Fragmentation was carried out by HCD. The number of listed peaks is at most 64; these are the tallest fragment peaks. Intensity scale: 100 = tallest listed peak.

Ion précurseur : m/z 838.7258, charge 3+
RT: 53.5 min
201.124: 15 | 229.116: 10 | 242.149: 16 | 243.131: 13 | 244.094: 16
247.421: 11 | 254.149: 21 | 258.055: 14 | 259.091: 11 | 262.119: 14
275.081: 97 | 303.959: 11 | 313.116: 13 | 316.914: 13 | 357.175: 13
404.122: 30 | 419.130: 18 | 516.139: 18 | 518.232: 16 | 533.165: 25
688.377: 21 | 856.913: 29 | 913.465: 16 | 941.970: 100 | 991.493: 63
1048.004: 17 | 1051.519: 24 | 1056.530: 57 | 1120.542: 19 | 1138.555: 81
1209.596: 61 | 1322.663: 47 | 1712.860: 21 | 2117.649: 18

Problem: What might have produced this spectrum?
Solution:
* NC[Carbamidomethyl]EEVGLFNELASSFEHEFKK | 99%

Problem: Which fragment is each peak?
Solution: internal-EV-CO 201.124 | internal-EV 229.116 | internal-NE 244.094 | b2-NH3 258.055 | internal-EE 259.091 | internal-FN 262.119 | b2 275.081 | internal-NEL 357.175 | b3 404.122 | b4-NH3 516.139 | b4 533.165 | y5 688.377 | y14^2+ 856.913 | y15^2+ 913.465 | y16^2+ 941.970 | y17^2+ 991.493 | y8 1051.519 | y19^2+ 1120.542 | y9 1138.555 | y10 1209.596 | y11 1322.663 | y14 1712.860

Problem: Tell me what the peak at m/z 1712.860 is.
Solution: The identity of the m/z 1712.860 peak is y14: the last 14 residues (FNELASSFEHEFKK), charge 1+.

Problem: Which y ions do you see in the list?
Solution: y5, y8, y9, y10, y11, y14, y15, y16, y17 and y19.